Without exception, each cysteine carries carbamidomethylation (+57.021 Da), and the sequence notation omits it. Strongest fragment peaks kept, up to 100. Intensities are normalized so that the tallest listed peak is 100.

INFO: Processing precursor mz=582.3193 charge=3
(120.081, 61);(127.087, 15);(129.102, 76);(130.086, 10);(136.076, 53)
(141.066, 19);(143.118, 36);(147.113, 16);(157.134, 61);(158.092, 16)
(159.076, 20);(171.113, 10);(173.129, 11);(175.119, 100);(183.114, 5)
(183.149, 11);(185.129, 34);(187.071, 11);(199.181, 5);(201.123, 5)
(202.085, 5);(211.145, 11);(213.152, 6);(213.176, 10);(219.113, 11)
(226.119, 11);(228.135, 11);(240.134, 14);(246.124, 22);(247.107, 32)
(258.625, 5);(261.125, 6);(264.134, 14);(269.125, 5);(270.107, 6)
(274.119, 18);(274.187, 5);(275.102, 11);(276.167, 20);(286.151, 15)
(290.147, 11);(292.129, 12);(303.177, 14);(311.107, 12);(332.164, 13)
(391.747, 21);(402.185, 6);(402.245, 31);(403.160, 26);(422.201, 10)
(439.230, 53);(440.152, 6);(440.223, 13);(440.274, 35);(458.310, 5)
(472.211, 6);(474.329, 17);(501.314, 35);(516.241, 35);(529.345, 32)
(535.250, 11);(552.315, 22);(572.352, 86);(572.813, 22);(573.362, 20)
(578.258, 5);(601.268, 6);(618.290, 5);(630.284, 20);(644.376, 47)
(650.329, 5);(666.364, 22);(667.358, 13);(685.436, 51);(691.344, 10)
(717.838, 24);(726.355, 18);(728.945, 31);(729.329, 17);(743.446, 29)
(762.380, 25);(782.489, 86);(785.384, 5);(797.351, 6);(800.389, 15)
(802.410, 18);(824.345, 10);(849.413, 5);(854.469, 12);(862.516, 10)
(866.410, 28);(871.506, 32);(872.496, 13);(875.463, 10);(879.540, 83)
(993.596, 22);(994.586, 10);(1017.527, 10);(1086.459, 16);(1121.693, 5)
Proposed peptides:
1. ALM[+15.9949]YEKNPPLAVVQR (very high)
PTMs: oxidation on M3
Elemental formula: C78H129N21O22S
Calculated monoisotopic mass: 1743.9342 Da
Error: +1.1 ppm
Taxon: Dreissena polymorpha
Precursor neutral mass: 1743.936 Da
Matched peaks: y1 +R at 175.119; y2 +Q at 303.177; y3 +V at 402.245; y4 +V at 501.314; y5 +A at 572.352; y6 +L at 685.436; y7 +P at 782.489; y7 2+ at 391.747; y8 +P at 879.540; y8 2+ at 440.274; b2 +AL at 185.129; b3 +M[+15.9949] at 332.164; b7 at 866.410; y1-NH3 at 158.092; y2-NH3 at 286.151; y8-NH3 at 862.516; b7-CH4SO at 802.410; a2 at 157.134; int(M[+15.9949]YE) at 440.152; int(YEKN) at 535.250; Imm-Y at 136.076

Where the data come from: Organism(s): Dreissena polymorpha. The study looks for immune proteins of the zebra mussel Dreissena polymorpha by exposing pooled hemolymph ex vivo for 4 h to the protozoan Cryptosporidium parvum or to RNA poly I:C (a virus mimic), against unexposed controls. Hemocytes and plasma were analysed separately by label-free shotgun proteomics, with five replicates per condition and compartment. The protein sample was treated with trypsin for digestion. The instrument in this experiment was Q Exactive HF.